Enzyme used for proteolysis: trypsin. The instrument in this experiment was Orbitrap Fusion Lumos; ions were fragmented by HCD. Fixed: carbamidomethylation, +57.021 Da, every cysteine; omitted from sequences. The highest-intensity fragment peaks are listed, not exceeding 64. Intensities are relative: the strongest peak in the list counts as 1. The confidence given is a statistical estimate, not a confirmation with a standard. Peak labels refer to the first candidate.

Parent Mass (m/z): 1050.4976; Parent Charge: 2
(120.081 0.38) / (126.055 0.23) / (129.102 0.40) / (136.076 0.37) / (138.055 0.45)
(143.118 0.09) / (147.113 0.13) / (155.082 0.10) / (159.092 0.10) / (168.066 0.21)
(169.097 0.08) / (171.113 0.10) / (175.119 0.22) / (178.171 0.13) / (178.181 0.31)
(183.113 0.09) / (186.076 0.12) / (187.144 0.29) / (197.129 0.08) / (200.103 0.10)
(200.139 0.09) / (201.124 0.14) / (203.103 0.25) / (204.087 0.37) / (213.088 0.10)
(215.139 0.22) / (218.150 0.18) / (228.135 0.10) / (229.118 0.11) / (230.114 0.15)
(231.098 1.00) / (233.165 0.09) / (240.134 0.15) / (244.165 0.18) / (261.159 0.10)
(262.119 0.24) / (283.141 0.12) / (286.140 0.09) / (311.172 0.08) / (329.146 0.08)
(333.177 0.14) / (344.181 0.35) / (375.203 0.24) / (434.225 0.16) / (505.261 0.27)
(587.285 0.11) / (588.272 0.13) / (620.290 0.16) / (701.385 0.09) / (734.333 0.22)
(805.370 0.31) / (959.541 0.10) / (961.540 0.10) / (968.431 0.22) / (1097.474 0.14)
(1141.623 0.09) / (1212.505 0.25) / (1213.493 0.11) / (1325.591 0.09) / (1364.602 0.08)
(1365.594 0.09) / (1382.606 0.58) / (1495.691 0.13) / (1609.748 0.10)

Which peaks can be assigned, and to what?
120.081 [imm. F], 129.102 [y1-H2O], 136.076 [imm. Y], 143.118 [internal IG-CO], 147.113 [y1], 171.113 [internal IG], 200.139 [y2-H2O], 201.124 [y2-NH3], 203.103 [a2], 213.088 [b2-H2O], 218.150 [y2], 228.135 [internal NI], 229.118 [internal LD], 231.098 [b2], 233.165 [internal IF-CO], 261.159 [internal IF], 262.119 [internal FN], 286.140 [internal GLD], 333.177 [y3], 344.181 [b3], 375.203 [internal IFN], 434.225 [y4], 505.261 [y5], 587.285 [b5-H2O], 588.272 [b5-NH3], 620.290 [y6], 734.333 [y7], 805.370 [y8], 968.431 [y9], 1097.474 [y10], 1212.505 [y11], 1325.591 [y12], 1364.602 [y13-H2O], 1382.606 [y13], 1495.691 [y14], 1609.748 [y15]

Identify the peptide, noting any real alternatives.
TEIFNIGLDEYANDATDAK (prob. 99%)